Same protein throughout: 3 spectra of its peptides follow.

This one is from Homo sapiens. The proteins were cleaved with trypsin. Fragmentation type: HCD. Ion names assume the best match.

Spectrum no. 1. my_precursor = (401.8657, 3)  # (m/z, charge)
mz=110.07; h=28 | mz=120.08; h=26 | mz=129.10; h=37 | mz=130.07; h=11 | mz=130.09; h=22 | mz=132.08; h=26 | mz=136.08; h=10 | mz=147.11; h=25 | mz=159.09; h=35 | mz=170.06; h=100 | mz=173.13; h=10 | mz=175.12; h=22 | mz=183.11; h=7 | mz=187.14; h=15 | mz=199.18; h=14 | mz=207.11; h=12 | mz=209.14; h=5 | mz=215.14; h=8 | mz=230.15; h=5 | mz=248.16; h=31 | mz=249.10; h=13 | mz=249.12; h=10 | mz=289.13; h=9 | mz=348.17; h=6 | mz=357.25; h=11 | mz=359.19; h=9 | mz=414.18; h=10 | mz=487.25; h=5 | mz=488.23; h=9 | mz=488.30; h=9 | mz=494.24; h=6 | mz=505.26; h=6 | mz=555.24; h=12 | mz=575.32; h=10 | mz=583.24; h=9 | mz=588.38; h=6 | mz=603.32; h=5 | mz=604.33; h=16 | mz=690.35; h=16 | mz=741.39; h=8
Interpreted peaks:
Imm-H 110.07
Imm-F 120.08
y(1)-18 129.10
y(1)-17 130.09
y(1) 147.11
Imm-W 159.09
y(2)-18 230.15
y(2) 248.16
y(3)-18 359.19
int. FEH 414.18
y(4)-18 487.25
int. EHVQ 494.24
y(4) 505.26
y(5) 604.33
y(6) 741.39
Plausible peptides:
1. WFEHVQETK: high, 99%

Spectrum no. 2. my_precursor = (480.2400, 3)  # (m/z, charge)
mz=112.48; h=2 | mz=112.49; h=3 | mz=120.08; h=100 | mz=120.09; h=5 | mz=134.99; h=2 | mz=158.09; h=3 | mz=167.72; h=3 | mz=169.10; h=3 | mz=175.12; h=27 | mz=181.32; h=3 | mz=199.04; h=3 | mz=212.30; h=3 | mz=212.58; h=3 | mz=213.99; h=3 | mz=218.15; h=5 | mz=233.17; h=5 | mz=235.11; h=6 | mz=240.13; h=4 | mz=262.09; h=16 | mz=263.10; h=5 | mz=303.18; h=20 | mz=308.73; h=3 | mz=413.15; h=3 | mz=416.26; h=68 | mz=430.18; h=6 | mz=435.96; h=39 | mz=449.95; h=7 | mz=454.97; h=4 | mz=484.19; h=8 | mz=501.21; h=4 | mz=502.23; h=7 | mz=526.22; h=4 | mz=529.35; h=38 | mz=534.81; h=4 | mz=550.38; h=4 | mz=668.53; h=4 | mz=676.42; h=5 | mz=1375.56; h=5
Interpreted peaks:
Imm-F 120.08
y(1)-17 158.09
int. PA 169.10
y(1) 175.12
int. FD-28 235.11
int. PAA 240.13
b(2) 262.09
int. FD 263.10
y(2) 303.18
b(4)-17 413.15
y(3) 416.26
b(4) 430.18
b(5)-17 484.19
b(5) 501.21
y(4) 529.35
y(5) 676.42
Plausible peptides:
1. M[Oxidation]NPAAFDFLLQR: fairly high, 90%

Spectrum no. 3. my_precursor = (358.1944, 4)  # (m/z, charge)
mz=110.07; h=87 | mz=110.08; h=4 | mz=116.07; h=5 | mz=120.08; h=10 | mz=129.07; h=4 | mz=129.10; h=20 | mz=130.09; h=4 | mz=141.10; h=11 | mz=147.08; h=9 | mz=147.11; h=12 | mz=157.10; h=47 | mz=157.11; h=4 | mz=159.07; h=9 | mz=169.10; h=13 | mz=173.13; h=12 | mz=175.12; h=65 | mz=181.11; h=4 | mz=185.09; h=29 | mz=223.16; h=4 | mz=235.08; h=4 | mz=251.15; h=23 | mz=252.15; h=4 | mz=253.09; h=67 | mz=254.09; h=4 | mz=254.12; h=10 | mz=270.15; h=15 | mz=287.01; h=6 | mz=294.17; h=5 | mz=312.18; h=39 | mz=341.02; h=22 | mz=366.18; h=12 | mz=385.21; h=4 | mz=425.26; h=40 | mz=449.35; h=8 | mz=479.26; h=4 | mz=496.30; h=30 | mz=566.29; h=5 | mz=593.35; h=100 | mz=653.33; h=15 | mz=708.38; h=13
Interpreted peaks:
Imm-H 110.07
int. PA-28 141.10
a(2) 157.10
y(1)-18 157.11
int. PA 169.10
y(1) 175.12
b(2) 185.09
int. LH-28 223.16
int. LH 251.15
int. HD 253.09
b(3)-18 254.12
y(2)-18 294.17
y(2) 312.18
int. LHD 366.18
int. PSSL 385.21
y(3) 425.26
int. LLHD 479.26
y(4) 496.30
y(5) 593.35
y(6) 708.38
Plausible peptides:
1. SPSSLLHDPALHR: high, 99%

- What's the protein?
  DNA polymerase epsilon catalytic subunit A (POLE, Q07864).